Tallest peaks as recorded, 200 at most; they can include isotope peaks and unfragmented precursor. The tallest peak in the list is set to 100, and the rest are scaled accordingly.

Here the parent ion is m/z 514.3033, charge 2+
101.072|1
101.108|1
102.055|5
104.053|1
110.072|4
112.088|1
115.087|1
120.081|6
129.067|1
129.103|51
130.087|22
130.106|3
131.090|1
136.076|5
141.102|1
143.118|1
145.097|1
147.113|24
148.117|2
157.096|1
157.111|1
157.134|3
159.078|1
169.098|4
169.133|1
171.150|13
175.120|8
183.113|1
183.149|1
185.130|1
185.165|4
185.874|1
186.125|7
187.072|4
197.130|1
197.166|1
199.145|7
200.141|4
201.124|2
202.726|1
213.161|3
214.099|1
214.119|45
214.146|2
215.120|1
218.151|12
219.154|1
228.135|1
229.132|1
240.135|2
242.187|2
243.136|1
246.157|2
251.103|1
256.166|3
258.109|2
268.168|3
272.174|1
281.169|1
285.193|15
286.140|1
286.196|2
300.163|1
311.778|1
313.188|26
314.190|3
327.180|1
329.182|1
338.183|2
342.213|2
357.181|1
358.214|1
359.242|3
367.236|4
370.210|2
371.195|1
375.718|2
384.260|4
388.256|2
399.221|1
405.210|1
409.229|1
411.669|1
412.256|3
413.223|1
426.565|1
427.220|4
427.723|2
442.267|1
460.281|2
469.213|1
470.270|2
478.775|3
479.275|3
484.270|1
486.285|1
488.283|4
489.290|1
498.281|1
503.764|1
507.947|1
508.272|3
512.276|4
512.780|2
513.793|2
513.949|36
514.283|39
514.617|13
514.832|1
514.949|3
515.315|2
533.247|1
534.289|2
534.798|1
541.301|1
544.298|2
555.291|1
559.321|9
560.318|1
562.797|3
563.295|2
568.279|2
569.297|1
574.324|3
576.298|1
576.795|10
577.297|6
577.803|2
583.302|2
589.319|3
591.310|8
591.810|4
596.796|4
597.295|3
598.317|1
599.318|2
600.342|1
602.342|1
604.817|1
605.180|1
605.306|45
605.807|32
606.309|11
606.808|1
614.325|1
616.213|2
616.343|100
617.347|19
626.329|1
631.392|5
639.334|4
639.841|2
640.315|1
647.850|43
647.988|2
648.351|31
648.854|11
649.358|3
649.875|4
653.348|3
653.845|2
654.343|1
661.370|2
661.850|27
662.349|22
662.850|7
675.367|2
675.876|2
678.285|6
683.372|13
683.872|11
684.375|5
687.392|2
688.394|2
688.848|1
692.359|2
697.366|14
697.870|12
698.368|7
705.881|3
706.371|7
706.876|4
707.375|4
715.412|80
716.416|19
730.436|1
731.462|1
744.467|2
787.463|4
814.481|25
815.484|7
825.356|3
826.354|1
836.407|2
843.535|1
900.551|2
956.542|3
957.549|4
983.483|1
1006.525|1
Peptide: GGVVVGAEIAR (confident, 99%)
Modified residues: none; Mass error: +9.6 ppm; Intensity explained: 33%; Bond coverage: 8 of 10; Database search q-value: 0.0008; From protein: Predicted phosphoribosyltransferase (SAMN02745219_00803, A0A1M6D3D6); Neutral mass: 1026.592 Da; Order not fixed by the main ion series: G1-V3
Assignments: y6 = 616.343; y7 = 715.412; b3 = 214.119; b4 = 313.188; y8 = 814.481; y7 isotope = 716.416; y6 isotope = 617.347; a4 = 285.193; y5 = 559.321; y1 = 175.120; a3 = 186.125; y8 isotope = 815.484; imm. E = 102.055; a5 = 384.260; y4 = 488.283; y3 = 359.242; b4 isotope = 314.190; internal GVV = 256.166; b5 = 412.256; y2 = 246.157; y3-NH3 = 342.213; internal GAE = 258.109; a4 isotope = 286.196; y4-H2O = 470.270; y6-NH3 = 599.318; b3 isotope = 215.120; internal GAEI = 371.195; internal VGA = 228.135; y1-H2O = 157.111; imm. R-NH3 = 112.088; internal VGAE = 357.181; y7++ = 358.214; y4 isotope = 489.290; y6-NH3++ = 300.163; y2-NH3 = 229.132

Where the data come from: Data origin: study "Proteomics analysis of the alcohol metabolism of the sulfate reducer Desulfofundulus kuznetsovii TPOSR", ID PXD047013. The specimen is from Desulfofundulus sp. TPOSR. The sample: strain: TPOSR (DSM 110707); genome: GCF_011393055.1; material: cells; treatment: lactate (20 mM) as electron donor; time: mid-exponential phase. The proteins underwent trypsin digestion. Fragmentation by HCD; spectra measured on Orbitrap Exploris 480.